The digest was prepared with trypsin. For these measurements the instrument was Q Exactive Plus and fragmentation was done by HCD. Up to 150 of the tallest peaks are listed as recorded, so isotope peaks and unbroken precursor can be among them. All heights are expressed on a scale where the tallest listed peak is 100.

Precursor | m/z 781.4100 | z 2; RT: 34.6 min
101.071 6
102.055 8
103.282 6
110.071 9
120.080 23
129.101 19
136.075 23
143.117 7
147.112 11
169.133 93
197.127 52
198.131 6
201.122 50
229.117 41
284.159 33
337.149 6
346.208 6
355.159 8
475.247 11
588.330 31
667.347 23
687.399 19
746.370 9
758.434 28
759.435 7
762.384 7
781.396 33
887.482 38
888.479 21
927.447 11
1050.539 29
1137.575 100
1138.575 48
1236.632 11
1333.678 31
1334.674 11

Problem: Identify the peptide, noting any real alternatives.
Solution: VEPVSYEAVLEQAK (confidence 99%)

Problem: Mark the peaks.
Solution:
m/z 147.112: y1
m/z 346.208: y3
m/z 475.247: y4
m/z 588.330: y5
m/z 687.399: y6
m/z 758.434: y7
m/z 887.482: y8
m/z 1050.539: y9
m/z 1137.575: y10
m/z 1236.632: y11
m/z 1333.678: y12
m/z 667.347: y12^2
m/z 229.117: b2
m/z 129.101: y1-H2O
m/z 201.122: a2
m/z 169.133: internal PV-CO
m/z 197.127: internal PV
m/z 284.159: internal PVS
m/z 101.071: immonium Q
m/z 102.055: immonium E
m/z 136.075: immonium Y
m/z 198.131: internal PV isotope
m/z 759.435: y7 isotope
m/z 888.479: y8 isotope
m/z 1138.575: y10 isotope
m/z 1334.674: y12 isotope

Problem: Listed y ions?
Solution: y1, y3, y4, y5, y6, y7, y8, y9, y10, y11 and y12.

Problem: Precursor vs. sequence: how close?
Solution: Referenced to the computed m/z of 781.4090, the error is +1.2 ppm.